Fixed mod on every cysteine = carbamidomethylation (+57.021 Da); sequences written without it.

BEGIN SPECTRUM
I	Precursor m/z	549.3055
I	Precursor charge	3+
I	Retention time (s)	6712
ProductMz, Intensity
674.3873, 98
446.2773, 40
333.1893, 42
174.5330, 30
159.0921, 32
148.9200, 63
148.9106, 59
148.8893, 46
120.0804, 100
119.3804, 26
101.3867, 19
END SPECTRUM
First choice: LTMVDLWLDLLTGR - 0.60
Measured neutral mass: 1644.895 Da
Annotation:
159.0921 → imm(W)
333.1893 → y3
446.2773 → y4
674.3873 → y6

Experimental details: organism=Toxoplasma gondii ME49. Sample details: strain: ME49; extract: in-gel tryptic digest. Protein digestion was performed with trypsin. The measurements were made on Orbitrap Eclipse.